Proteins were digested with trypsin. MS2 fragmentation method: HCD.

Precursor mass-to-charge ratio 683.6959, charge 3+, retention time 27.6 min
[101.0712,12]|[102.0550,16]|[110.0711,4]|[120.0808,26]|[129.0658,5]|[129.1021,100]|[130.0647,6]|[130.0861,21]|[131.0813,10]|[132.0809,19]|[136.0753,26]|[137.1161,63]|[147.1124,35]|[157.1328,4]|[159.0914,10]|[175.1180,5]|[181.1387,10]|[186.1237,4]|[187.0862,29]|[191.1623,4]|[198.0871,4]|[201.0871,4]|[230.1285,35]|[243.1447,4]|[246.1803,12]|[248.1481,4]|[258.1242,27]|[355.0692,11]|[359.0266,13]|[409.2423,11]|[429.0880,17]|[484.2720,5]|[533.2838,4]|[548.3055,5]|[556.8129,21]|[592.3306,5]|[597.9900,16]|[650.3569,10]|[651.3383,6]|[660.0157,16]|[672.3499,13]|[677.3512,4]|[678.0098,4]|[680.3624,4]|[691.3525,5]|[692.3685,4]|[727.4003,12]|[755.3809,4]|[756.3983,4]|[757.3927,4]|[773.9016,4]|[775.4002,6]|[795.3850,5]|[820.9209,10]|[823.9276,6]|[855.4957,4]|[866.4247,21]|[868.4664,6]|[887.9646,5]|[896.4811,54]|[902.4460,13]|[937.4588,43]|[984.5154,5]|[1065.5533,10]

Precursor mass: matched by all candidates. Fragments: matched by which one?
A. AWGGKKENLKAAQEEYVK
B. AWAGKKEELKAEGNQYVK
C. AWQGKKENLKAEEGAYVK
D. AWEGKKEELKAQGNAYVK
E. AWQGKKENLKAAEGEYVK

Option A. Matches (b and y ions) = 17 for A, 8 for B, 11 for C, 8 for D and 11 for E.

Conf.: firm, 99%
Annotation:
- 101.0712: imm(Q)
- 102.0550: imm(E)
- 129.1021: y_1-H2O
- 130.0861: y_1-NH3
- 136.0753: imm(Y)
- 147.1124: y_1
- 159.0914: imm(W)
- 186.1237: GK internal
- 230.1285: a_2
- 243.1447: GGK internal
- 246.1803: y_2
- 258.1242: b_2
- 409.2423: y_3
- 533.2838: y_9++
- 556.8129: b_10++
- 592.3306: b_11++
- 597.9900: y_16+++
- 660.0157: y_17+++
- 756.3983: b_14++
- 757.3927: b_7
- 795.3850: y_6
- 820.9209: b_15++
- 866.4247: y_7
- 887.9646: y_16-NH3++
- 896.4811: y_16++
- 902.4460: b_16++
- 937.4588: y_8
- 984.5154: b_9
- 1065.5533: y_9